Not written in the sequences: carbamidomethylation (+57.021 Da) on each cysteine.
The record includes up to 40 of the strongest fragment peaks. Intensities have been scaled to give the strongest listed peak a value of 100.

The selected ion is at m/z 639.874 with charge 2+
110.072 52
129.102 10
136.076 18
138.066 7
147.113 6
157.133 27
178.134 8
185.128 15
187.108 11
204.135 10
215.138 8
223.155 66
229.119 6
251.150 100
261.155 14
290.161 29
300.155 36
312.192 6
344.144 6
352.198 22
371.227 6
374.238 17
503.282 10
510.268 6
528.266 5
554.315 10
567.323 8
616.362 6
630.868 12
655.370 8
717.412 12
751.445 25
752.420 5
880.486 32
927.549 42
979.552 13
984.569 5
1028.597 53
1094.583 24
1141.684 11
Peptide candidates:
1) HLTPITLELGGK - 0.99
Modifications: none
Theoretical neutral mass: 1277.7343 Da
Share of listed intensity explained: 67%
Residues whose order the peaks leave open: P4-I5
Peak annotations:
imm(H)	110.072
y1-H2O	129.102
y1	147.113
y2-NH3	187.108
y2	204.135
internal LT	215.138
a2	223.155
b2	251.150
y3	261.155
internal ELG	300.155
internal LTP	312.192
b3	352.198
y4	374.238
y5	503.282
internal PITLE	554.315
y6	616.362
precursor-H2O^2+	630.868
y7	717.412
y9	927.549
y10	1028.597
y11	1141.684

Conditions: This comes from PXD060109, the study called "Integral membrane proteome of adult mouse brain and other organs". Species of origin: Mus musculus. Conditions of this sample: genotype: wild type; material: bladder; extract: integral membrane fraction (carbonate-extracted); time: adult. The digestion used trypsin.